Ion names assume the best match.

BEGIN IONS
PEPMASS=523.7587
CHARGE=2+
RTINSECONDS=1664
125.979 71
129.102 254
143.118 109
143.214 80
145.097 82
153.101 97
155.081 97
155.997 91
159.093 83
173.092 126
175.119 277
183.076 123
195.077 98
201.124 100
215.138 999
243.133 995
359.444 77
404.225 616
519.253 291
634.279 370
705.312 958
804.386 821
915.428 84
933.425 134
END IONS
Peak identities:
  175.119 y(1)
  215.138 a(2)
  243.133 b(2)
  404.225 y(4)
  519.253 y(5)
  634.279 y(6)
  705.312 y(7)
  804.386 y(8)
  933.425 y(9)
Peptide: LEVADN(deam)TGAR (0.99)
Modified residues: deamidation on N6; Chemical formula: C42H71N13O18; Matched intensity: 78%; Protein: Large ribosomal subunit protein uL14 (rplN, Q1LI47); Location: 8-17; Taxon: Cupriavidus metallidurans; Residues the ladder does not order: T7-A9

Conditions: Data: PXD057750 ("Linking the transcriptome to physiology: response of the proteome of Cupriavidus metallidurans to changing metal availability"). The material is from Cupriavidus metallidurans CH34. Recorded for this sample: medium: Tris-buffered mineral salt medium with sodium gluconate. The digest was prepared with trypsin. Acquired on Orbitrap Exploris 480 with HCD.